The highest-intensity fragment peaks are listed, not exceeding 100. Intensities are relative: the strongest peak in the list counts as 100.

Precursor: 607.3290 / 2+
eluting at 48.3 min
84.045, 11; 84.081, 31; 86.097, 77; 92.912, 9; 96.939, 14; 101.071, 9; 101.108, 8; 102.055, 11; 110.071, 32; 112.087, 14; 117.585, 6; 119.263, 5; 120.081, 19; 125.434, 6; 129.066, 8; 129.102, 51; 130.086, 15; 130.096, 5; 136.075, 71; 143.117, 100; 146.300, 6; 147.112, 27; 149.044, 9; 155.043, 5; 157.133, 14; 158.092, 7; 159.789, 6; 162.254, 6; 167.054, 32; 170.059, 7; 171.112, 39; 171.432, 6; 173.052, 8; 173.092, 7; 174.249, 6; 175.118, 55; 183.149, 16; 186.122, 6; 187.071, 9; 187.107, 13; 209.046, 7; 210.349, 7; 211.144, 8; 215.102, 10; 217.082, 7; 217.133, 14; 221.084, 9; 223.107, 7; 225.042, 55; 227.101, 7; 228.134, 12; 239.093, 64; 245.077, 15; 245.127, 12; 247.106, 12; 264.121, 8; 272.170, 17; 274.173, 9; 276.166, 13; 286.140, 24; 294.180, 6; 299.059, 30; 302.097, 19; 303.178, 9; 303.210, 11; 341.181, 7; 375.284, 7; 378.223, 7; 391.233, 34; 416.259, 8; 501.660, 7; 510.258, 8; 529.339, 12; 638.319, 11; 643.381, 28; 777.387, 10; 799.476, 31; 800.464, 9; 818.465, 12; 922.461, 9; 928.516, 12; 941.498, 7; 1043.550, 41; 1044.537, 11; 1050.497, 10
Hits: {"AVDEGVNLLQR": 0.99}
PTMs: none | Calculated mass: 1212.6463 Da | Precursor mass error: -2.3 ppm | Bonds covered: 8 of 10 | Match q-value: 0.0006 | Protein's organism: Nitrospira moscoviensis | Measured neutral mass: 1212.643 Da
Fragment annotation:
ion	m/z
a2+	143.12
immonium L/I	86.10
y1+	175.12
y9+	1043.55
b2+	171.11
y7+	799.48
y5+	643.38
b3+	286.14
DEG internal	302.10
immonium R-NH3	112.09
y4+	529.34
y8+	928.52
immonium E-H2O	84.05
immonium E	102.06
y2+	303.18
immonium Q	101.07
y3+	416.26
y1-NH3+	158.09

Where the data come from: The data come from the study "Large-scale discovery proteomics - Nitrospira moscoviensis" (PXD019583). The sample comes from Nitrospira moscoviensis. Experimental condition: run type: fraction series; strain: M-1; genome: NZ_CP011801.1; material: cells; medium: NOB mineral salts medium with nitrite; setting: membrane bioreactor, steady state; extract: soluble protein fraction, high pH reversed-phase fractionated; fraction: high pH fraction 3. The proteins underwent trypsin digestion. MS used: Q Exactive.